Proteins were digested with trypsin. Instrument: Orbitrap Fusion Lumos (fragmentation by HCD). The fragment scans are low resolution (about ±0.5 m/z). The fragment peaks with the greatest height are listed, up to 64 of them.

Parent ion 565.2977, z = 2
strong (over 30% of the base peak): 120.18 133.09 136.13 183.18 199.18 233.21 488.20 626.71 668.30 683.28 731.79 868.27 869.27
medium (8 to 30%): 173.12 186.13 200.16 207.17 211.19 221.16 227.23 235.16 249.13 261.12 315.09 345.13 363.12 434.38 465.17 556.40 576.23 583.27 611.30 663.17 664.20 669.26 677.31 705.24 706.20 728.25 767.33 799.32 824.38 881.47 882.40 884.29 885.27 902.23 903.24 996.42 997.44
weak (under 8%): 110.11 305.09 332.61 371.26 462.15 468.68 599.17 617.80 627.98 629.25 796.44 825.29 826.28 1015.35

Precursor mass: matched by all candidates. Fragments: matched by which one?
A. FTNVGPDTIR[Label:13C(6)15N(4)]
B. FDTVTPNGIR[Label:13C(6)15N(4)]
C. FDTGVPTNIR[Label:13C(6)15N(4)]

Choose A, FTNVGPDTIR[Label:13C(6)15N(4)]. A count of matched b and y ions gives 8 for A, 1 for B and 1 for C.

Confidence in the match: very high
Assigned peaks:
* 221.16 = a2
* 249.13 = b2
* 345.13 = b3-H2O
* 363.12 = b3
* 462.15 = b4
* 556.40 = precursor-H2O++
* 599.17 = b6-NH3
* 611.30 = y5
* 668.30 = y6
* 669.26 = y6 iso1
* 767.33 = y7
* 881.47 = y8
* 882.40 = y8 iso1